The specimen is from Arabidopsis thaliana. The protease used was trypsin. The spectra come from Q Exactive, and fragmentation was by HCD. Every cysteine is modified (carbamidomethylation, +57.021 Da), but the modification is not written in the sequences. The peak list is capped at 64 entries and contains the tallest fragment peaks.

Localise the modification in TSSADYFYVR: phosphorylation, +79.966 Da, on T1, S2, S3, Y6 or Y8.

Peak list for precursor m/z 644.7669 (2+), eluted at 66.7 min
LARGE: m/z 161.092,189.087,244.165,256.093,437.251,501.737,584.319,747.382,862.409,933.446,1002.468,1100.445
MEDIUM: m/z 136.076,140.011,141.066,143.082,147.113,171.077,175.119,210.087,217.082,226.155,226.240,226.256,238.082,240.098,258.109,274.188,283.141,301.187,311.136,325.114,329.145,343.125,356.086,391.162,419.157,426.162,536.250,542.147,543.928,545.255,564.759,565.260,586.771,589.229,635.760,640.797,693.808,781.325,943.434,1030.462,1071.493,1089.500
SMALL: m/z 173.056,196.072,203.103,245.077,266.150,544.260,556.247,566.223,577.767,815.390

The signal assigned to b2 at 189.087 and y8 at 1100.445 is compatible with S3 and not with S2. For b2 at 189.087 and y8 at 1100.445, S3 gives a match and placement on T1 gives none. A fit to y5 at 747.382, y6 at 862.409 and y7 at 933.446 is obtained with S3 and not with Y6. The residue carrying it is S3: TSS[+79.9663]ADYFYVR.

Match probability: 99%
Peak assignments:
ion	m/z
imm Y	136.076
a2	161.092
b2-H2O	171.077
y1	175.119
b2	189.087
b3-H3PO4	258.109
y2	274.188
int. YF	311.136
b4-H3PO4	329.145
b3	356.086
y3	437.251
y8-H3PO4 2+	501.737
b5	542.147
y9-H3PO4 2+	545.255
y4	584.319
int. DYFY	589.229
parent-H2O 2+	635.760
y5	747.382
y6	862.409
y7	933.446
y8-H3PO4	1002.468
y9-H3PO4	1089.500
y8	1100.445